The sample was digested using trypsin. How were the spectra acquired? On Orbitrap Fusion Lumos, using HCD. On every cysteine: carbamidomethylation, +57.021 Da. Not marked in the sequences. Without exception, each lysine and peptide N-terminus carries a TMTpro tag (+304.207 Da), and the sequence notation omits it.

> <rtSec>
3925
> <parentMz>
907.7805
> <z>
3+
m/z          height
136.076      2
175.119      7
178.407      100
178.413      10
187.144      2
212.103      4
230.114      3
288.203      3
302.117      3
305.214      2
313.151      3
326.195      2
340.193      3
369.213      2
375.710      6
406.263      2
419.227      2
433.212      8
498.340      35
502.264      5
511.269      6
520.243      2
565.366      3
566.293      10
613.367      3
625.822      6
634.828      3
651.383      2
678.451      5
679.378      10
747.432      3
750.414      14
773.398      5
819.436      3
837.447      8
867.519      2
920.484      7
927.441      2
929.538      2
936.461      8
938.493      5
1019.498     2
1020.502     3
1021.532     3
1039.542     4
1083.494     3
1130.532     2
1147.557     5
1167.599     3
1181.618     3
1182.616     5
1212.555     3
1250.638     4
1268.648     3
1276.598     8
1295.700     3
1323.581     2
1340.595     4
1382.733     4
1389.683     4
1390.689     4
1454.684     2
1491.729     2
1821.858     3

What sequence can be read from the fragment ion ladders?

Neutral mass 2720.320 Da (precursor m/z 907.7805, 3+).

y ladder as read from the C-terminus, with water plus a proton (19.018) as the base:
y1 175.119: +156.101 = R
y2 288.203: +113.084 = L/I
y4 498.340: +210.137 = a gap, perhaps L/I + P
y5 613.367: +115.027 = D
y6 773.398: +160.031 = C(+57.02)
y7 936.461: +163.063 = Y
y8 1083.494: +147.033 = M(+15.99)
y10 1340.595: +257.101 = a gap, perhaps A + W, or C(+57.02) + P, or E + Q
The last y ion falls 1380.73 short of MH+, which corresponds to a stretch that the mass alone does not identify

b ladder from the N-terminus, baseline proton = 1.007:
b1 406.263: +405.256 = T with the terminal +304.21
b2 566.293: +160.030 = C(+57.02)
b3 679.378: +113.085 = L/I
b4 750.414: +71.036 = A
b5 837.447: +87.033 = S
b6 938.493: +101.046 = T
b7 1039.542: +101.049 = T
b8 1167.599: +128.057 = Q
b9 1268.648: +101.049 = T

Joining the ladders at b 1268.648 and y 1340.595: 113.09 = L/I

Reading, N- to C-terminus: TCLASTTQTL<257.101>M(ox)YCD<210.137>LR (unresolved stretches are given as masses). Each L may be isoleucine.

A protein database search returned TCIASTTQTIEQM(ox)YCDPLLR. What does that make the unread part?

257.101 = EQ (calculated 257.101)
210.137 = PL (calculated 210.137)
Whole peptide: calculated 2720.314 Da, measured 2720.320.

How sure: 99%
Ion assignments:
m/z 175.119: y1
m/z 288.203: y2
m/z 498.340: y4
m/z 613.367: y5
m/z 773.398: y6
m/z 936.461: y7
m/z 1083.494: y8
m/z 1340.595: y10
m/z 406.263: b1
m/z 566.293: b2
m/z 679.378: b3
m/z 750.414: b4
m/z 837.447: b5
m/z 938.493: b6
m/z 1039.542: b7
m/z 1167.599: b8
m/z 1268.648: b9
m/z 1019.498: y8-CH4SO
m/z 1147.557: y9-CH4SO
m/z 1276.598: y10-CH4SO
m/z 1323.581: y10-NH3
m/z 1389.683: y11-CH4SO
m/z 819.436: b5-H2O
m/z 920.484: b6-H2O
m/z 1021.532: b7-H2O
m/z 1250.638: b9-H2O
m/z 651.383: a3
m/z 136.076: imm. Y
m/z 305.214: whole tag
m/z 1390.689: y11-CH4SO M+1